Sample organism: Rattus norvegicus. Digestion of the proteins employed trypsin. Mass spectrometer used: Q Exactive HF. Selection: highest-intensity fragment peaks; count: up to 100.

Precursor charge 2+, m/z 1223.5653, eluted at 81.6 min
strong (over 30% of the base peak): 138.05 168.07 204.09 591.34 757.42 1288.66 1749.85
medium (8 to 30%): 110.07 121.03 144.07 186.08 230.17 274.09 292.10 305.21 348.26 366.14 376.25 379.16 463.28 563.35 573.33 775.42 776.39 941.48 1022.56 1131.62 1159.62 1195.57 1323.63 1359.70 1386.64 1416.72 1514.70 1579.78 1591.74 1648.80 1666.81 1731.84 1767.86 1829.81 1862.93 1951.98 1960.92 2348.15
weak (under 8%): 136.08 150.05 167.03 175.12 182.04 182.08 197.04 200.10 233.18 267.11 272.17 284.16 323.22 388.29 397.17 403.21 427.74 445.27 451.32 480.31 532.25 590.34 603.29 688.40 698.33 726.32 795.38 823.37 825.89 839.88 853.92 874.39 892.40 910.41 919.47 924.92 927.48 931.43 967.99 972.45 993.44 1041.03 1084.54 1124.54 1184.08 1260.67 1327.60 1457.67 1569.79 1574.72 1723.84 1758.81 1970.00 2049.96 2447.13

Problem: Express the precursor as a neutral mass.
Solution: 2445.116 Da, from (m/z − 1.00728) × 2.

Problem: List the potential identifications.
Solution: (+304.21)-ASQPS(+79.97)PPAHEAGYSTLAQSY
Probability correct: 99%

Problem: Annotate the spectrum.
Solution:
757.42	b5-H3PO4
591.34	b3
1288.66	b10-H3PO4
1591.74	y15
1159.62	b9-H3PO4
376.25	b1
1416.72	b12-H3PO4
1579.78	b13-H3PO4
1359.70	b11-H3PO4
463.28	b2
1951.98	b17-H3PO4
1767.86	b15-H3PO4
1022.56	b8-H3PO4
573.33	b3-H2O
1666.81	b14-H3PO4
1386.64	b10
563.35	a3
348.26	a1
1514.70	b12
110.07	Imm-H
379.16	y3-H2O
305.21	cleaved tag
1960.92	b16-H2O
924.92	b15-NH3(2+)
1457.67	b11
1574.72	y15-NH3
2049.96	b17
182.08	y1
136.08	Imm-Y
403.21	internal-PPAH
200.10	internal-AQ
445.27	b2-H2O
603.29	internal-PPAHEA
267.11	internal-HE
397.17	y3
688.40	b4
532.25	internal-PPAHE